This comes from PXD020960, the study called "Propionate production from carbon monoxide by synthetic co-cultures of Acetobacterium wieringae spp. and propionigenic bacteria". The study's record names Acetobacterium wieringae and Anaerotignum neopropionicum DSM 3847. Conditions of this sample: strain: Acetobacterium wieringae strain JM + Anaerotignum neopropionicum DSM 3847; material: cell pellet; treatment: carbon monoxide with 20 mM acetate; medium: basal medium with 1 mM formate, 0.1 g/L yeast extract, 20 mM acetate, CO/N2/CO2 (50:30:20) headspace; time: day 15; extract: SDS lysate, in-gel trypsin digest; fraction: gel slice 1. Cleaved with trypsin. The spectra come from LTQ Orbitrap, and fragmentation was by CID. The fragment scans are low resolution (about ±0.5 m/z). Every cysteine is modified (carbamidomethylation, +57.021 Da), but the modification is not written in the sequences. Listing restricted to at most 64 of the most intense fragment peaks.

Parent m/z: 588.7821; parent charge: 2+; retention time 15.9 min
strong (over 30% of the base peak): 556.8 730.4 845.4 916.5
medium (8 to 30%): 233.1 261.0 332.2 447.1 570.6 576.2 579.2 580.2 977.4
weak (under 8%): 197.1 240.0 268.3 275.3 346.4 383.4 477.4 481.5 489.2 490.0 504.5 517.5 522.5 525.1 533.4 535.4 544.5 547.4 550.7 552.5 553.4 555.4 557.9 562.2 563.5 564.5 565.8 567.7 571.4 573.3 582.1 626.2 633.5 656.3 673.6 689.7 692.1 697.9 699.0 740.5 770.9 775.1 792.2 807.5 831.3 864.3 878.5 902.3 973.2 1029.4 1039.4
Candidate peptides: {"M[+15.9949]IADPESAAAGK": "confident"}
Molecular formula: C48H81N13O19S
Calculated mass: 1175.5492 Da
Precursor error: +0.3 ppm
Bonds covered: 6 of 11
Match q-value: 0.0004
Order taken from the database: P5-A8, A10-K12
Fragment assignments: 275.3 [y3] | 730.4 [y8] | 845.4 [y9] | 916.5 [y10] | 1029.4 [y11] | 261.0 [b2] | 332.2 [b3] | 447.1 [b4] | 831.3 [b8] | 902.3 [b9] | 233.1 [a2]